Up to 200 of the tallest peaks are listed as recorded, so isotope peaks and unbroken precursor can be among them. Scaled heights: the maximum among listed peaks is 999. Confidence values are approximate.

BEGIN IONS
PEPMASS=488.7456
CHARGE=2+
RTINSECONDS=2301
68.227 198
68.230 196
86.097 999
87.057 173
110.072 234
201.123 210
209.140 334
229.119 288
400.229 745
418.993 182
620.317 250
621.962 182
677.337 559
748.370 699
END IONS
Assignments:
y4 400.229
y6 620.317
y7 677.337
y8 748.370
b2 229.119
a2 201.123
imm L/I 86.097
Rank 1: LDAGGYPAGR (prob. 90%)
Modifications: none | Molecular formula: C42H65N13O14 | Monoisotopic mass: 975.4774 Da | Explained intensity: 71% | Protein match: Peptidase C1A papain C-terminal domain-containing protein (CHLRE_17g697300v5, A0A2K3CNP0) | Protein positions: 781-790 | Species: Chlamydomonas reinhardtii | Order not fixed by the main ion series: L1-D2, G5-Y6, P7-R10

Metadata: Source species: Chlamydomonas reinhardtii. Recorded for this sample: material: soluble secretome of mating gametes; extract: SDS-PAGE gel slice, tryptic digest. Cleavage enzyme: trypsin. The instrument in this experiment was Orbitrap Fusion.